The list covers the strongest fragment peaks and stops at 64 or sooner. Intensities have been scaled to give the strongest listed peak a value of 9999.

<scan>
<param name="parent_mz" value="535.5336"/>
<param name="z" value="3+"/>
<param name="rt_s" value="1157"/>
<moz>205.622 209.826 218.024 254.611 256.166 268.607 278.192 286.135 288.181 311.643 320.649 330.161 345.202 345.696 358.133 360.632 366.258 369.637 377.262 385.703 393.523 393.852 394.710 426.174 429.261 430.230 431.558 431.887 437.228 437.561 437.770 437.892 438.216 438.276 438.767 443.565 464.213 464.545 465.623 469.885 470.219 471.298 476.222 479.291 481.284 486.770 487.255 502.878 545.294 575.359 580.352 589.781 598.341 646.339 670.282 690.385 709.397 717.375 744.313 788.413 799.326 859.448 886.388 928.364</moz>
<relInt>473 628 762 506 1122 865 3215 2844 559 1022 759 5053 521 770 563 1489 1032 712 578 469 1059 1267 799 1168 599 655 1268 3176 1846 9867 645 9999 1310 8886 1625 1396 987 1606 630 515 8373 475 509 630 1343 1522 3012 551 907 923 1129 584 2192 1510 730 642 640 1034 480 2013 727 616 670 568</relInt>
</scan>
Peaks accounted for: -
Top hit: unidentified

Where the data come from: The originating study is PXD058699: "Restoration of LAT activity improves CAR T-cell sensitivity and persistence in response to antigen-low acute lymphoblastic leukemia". In terms of species, the sample is from Homo sapiens. Sample details: strain: Jurkat (CD22BBz CAR clone) co-incubated with NALM6; material: cells; time: 15 min co-incubation; extract: phosphopeptides (TiO2 and Fe-NTA enrichment); fraction: high pH fraction 11. Enzymatic digestion was performed using trypsin. Spectra were recorded on Q Exactive HF-X using HCD fragmentation.